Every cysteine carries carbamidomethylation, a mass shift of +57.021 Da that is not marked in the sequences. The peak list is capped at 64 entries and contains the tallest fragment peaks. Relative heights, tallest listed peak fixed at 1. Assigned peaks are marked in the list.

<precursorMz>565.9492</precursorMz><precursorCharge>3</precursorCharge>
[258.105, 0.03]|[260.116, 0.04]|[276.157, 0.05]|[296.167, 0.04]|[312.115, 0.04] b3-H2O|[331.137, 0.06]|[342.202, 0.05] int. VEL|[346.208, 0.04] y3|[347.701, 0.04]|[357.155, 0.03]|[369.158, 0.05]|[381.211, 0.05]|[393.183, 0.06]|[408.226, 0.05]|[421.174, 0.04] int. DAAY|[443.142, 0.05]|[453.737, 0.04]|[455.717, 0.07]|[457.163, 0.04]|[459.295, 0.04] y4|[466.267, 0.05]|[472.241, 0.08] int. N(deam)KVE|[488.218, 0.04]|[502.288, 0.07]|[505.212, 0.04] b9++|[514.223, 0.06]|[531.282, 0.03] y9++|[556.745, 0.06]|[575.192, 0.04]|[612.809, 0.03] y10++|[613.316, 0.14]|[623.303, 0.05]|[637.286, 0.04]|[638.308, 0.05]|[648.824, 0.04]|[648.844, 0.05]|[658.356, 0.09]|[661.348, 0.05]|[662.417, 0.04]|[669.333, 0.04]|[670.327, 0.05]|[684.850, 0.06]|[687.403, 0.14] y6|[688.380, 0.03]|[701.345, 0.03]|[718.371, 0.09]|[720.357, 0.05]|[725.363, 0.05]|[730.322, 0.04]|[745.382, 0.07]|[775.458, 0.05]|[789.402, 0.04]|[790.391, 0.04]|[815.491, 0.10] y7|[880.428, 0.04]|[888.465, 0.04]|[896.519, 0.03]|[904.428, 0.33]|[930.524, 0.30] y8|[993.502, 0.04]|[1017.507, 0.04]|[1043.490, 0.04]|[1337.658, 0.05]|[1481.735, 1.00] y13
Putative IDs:
1. DVDAAYMN(deam)KVELQAK 0.99
PTMs: deamidation on N8; Theoretical neutral mass: 1694.8185 Da; Precursor error: +4.3 ppm; Intensity explained: 41%; Observed mass: 1694.826 Da

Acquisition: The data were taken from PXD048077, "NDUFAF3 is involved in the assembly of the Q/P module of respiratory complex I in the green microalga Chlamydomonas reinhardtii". Source organism: Chlamydomonas reinhardtii. The peptides result from digestion with trypsin. Analysis was carried out on Q Exactive.